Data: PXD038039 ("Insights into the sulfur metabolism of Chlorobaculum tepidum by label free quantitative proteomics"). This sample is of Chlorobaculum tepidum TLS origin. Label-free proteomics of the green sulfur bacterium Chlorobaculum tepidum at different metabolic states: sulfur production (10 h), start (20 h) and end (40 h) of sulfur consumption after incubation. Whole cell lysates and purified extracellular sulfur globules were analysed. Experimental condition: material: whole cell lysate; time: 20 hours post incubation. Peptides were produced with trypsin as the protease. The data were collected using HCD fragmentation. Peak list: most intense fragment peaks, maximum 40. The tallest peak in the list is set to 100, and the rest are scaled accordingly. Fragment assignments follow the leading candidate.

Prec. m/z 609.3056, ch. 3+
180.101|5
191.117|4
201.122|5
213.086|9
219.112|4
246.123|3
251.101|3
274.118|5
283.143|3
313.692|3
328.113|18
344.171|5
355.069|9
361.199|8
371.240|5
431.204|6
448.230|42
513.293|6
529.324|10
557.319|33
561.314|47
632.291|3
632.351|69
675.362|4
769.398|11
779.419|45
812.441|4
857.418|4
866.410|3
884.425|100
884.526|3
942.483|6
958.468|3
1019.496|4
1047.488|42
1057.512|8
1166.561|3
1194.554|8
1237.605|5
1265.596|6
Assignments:
ion	m/z
y2 +WR	361.199
y3 +S	448.230
y4 +I	561.314
y5 +A	632.351
y6 +F	779.419
y7 +Y	942.483
y8 +D	1057.512
b3 +RLT	371.240
b4 +W	557.319
b6 +PD	769.398
b7 +D	884.425
b8 +Y	1047.488
b9 +F	1194.554
b10 +A	1265.596
y2-NH3	344.171
y3-NH3	431.204
b7-H2O	866.410
a4	529.324
a8	1019.496
a9	1166.561
a10	1237.605
internal-FA-CO	191.117
internal-IS	201.122
internal-PD	213.086
internal-FA	219.112
internal-SW-CO	246.123
internal-SW	274.118
internal-PDD	328.113
First choice: RLTWPDDYFAISWR
Est. probability: 0.99
Modifications: none
Calculated mass: 1824.8948 Da
Mass error: +0.1 ppm
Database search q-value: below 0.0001
Source protein: Outer membrane protein assembly factor BamA (CT0266, Q8KFQ6)
Location: 582-595
Organism: Chlorobaculum tepidum